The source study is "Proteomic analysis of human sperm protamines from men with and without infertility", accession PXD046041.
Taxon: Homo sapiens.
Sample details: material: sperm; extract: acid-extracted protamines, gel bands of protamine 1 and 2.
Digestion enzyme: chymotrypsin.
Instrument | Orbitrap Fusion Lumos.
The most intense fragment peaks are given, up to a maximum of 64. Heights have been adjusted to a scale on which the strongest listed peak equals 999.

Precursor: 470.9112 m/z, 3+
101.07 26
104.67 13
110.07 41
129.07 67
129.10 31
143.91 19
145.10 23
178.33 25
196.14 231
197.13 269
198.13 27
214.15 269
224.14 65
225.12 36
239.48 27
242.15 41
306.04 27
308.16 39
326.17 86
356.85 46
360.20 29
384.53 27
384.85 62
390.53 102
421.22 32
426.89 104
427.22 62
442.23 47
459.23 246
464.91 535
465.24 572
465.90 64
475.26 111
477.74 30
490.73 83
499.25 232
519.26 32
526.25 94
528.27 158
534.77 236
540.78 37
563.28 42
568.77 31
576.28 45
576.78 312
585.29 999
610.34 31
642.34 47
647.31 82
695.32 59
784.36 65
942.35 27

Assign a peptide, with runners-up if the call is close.
QITAGRHGDSVRN
Confidence in the match: very high, 99%

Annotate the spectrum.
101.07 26 a1
104.67 13 ?
110.07 41 imm(H)
129.07 67 int AG
129.10 31 ?
143.91 19 ?
145.10 23 ?
178.33 25 ?
196.14 231 ?
197.13 269 ?
198.13 27 ?
214.15 269 a2
224.14 65 b2-H2O
225.12 36 b2-NH3
239.48 27 ?
242.15 41 b2
306.04 27 ?
308.16 39 ?
326.17 86 b3-NH3
356.85 46 y10(3+)
360.20 29 ?
384.53 27 ?
384.85 62 ?
390.53 102 y11(3+)
421.22 32 ?
426.89 104 ?
427.22 62 ?
442.23 47 ?
459.23 246 ?
464.91 535 precursor-H2O(3+)
465.24 572 precursor-NH3(3+)
465.90 64 ?
475.26 111 y4
477.74 30 ?
490.73 83 y9-NH3(2+)
499.25 232 y9(2+)
519.26 32 ?
526.25 94 y10-NH3(2+)
528.27 158 ?
534.77 236 y10(2+)
540.78 37 ?
563.28 42 ?
568.77 31 ?
576.28 45 y11-H2O(2+)
576.78 312 y11-NH3(2+)
585.29 999 y11(2+)
610.34 31 b6-NH3
642.34 47 ?
647.31 82 y6
695.32 59 ?
784.36 65 y7
942.35 27 ?